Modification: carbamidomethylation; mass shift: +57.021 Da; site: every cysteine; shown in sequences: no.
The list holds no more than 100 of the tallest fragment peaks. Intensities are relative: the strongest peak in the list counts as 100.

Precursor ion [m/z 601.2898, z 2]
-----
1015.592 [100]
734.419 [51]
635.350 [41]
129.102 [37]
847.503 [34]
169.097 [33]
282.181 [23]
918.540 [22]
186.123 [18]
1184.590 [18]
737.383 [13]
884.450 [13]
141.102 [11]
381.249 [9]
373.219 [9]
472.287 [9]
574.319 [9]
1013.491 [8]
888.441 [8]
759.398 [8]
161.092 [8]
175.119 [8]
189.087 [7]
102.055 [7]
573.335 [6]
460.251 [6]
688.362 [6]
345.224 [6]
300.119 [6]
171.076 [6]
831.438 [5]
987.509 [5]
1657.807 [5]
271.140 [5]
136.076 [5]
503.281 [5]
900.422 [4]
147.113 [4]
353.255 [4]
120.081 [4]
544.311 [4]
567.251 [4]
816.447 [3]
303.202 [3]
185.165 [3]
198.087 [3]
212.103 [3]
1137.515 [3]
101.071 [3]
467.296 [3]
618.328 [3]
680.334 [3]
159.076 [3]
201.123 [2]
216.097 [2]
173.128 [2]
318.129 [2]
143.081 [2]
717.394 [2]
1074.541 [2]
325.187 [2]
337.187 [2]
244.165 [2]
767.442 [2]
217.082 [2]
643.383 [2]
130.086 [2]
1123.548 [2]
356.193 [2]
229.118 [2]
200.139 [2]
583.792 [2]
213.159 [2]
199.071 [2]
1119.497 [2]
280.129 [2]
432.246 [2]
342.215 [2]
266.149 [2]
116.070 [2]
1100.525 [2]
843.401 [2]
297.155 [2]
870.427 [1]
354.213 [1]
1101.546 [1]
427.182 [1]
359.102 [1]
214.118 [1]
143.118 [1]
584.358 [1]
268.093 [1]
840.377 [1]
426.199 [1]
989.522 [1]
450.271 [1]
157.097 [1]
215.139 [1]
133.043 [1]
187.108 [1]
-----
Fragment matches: y1+ +K 147.113, y3+ +GV 303.202, y4+ +E 432.246, y5+ +A 503.281, y6+ +A 574.319, y7+ +Y 737.383, y8+ +F 884.450, y9+ +E 1013.491, y10+ +S 1100.525, b2+ +TS 189.087, b3+ +E 318.129, y1-H2O+ 129.102, y1-NH3+ 130.086, b2-H2O+ 171.076, b3-H2O+ 300.119, a2+ 161.092, imm. E 102.055, imm. F 120.081, imm. Y 136.076
Ranking:
* TSEFYAAEGVK, probable, 90%
Modifications: none
Elemental formula: C54H80N12O19
Calculated mass: 1200.5663 Da
Precursor error: -1.0 ppm
Intensity explained: 20%
Bond coverage: 9 of 10
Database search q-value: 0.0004
Measured neutral mass: 1200.565 Da
Residues whose order the peaks leave open: G9-V10

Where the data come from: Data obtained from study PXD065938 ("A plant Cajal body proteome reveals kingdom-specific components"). The biological source of the sample is Nicotiana benthamiana. Experimental condition: material: leaf nuclear fractions and isolated Cajal bodies; extract: fluorescence-activated sorted nuclei and particles, crosslink reversed; method: label-free, Orbitrap Exploris 480, top20 HCD; pooled peak list. enzyme=trypsin. Fragment peaks have been charge-reduced to 1+ wherever their charge could be determined.